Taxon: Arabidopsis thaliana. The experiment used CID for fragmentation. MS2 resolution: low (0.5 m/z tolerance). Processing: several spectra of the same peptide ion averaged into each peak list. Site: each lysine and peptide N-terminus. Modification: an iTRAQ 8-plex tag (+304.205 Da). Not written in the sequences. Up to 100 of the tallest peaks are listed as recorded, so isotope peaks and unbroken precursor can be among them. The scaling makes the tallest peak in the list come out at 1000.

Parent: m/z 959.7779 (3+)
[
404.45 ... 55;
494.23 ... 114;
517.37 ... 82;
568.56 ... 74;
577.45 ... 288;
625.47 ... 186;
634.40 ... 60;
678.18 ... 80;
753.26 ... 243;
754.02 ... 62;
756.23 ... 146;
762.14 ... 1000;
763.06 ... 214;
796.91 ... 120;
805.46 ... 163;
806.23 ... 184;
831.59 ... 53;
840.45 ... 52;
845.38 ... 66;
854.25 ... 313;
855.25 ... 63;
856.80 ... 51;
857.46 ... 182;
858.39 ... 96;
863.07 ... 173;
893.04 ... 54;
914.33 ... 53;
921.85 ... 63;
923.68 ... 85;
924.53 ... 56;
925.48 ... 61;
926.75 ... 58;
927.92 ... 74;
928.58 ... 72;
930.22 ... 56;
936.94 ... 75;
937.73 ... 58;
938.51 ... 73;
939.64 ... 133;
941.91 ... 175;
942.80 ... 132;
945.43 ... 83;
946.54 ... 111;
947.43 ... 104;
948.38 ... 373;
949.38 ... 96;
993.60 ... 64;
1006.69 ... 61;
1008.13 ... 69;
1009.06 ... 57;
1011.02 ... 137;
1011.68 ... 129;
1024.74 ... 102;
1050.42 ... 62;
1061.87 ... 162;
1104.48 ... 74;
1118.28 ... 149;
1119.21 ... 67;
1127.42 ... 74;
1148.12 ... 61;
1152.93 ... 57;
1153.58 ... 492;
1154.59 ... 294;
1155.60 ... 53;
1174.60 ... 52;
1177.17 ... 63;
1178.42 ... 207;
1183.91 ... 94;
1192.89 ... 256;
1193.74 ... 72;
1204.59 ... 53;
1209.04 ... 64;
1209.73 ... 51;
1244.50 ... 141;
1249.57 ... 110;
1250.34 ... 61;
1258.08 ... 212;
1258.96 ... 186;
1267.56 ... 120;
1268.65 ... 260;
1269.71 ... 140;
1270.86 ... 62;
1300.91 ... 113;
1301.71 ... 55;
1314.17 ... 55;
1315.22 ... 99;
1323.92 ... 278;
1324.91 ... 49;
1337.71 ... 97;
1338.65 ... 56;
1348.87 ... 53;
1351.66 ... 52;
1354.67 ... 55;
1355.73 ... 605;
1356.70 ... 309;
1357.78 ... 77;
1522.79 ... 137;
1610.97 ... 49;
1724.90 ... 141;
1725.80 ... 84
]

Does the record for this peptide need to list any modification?
No, there is none to report.

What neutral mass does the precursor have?
2876.312 Da. Working: subtract the proton mass 1.00728 from the m/z, then multiply by 3.

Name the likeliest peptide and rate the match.
#1 VIDGSTFDESPGTNPQATMMMMGR [very strong, 99%]

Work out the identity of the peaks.
404.45	b1
494.23	y4
517.37	b2
577.45	y10 2+
625.47	y5
634.40	y11 2+
756.23	y6
762.14	y14 2+
805.46	y15 2+
806.23	b13 2+
840.45	y7-NH3
854.25	b14-H2O 2+
857.46	y7
858.39	y7 13C
863.07	b14 2+
928.58	y8
1006.69	b7-H2O
1011.02	b17 2+
1024.74	b7
1061.87	b18 2+
1118.28	b19-H2O 2+
1153.58	y10
1154.59	y10 13C
1192.89	b20 2+
1249.57	y11-H2O
1258.08	b21 2+
1267.56	y11
1268.65	b9
1269.71	b9 13C
1323.92	b22 2+
1337.71	b10-H2O
1338.65	b10-H2O 13C
1351.66	y12-NH3
1355.73	b10
1356.70	b10 13C
1522.79	y14
1610.97	b13
1724.90	b14
1725.80	b14 13C

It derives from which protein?
Protein HOTHEAD (HTH, Q9S746), residues 554 to 577.

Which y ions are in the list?
y4, y5, y6, y7, y8, y10, y11, y14 and y15.